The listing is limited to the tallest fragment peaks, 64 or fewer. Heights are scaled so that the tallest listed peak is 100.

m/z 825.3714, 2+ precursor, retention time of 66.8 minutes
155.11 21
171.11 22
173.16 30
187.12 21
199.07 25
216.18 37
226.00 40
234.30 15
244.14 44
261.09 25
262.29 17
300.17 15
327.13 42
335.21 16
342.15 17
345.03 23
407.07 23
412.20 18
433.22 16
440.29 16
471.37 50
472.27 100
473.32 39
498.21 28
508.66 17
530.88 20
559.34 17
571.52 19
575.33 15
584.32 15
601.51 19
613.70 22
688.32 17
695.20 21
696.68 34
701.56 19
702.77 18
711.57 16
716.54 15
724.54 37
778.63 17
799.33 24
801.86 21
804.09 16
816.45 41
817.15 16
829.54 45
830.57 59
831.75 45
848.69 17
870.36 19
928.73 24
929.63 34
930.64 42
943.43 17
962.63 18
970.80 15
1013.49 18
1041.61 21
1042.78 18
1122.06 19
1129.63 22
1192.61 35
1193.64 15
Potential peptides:
1. (cam)-GETLTEYWDYTSK (more likely than not)
Precursor neutral mass: 1648.728 Da
Labelled peaks: 216.18 = a2; 226.00 = b2-H2O; 234.30 = y2; 244.14 = b2; 327.13 = b3-H2O; 335.21 = y3; 345.03 = b3; 440.29 = b4-H2O; 498.21 = y4; 559.34 = b5; 688.32 = b6; 799.33 = y6; 816.45 = precursor-H2O 2+; 962.63 = y7; 1192.61 = y9; 1193.64 = y9 iso1

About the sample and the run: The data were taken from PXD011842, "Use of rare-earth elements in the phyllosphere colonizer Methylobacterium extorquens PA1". Taxon: Methylorubrum extorquens PA1. Sample details: strain: PA1; material: bacterial cells. Enzyme: trypsin. Instrument: Orbitrap Fusion, HCD. Low-resolution MS/MS; allow 0.5 m/z on fragment masses.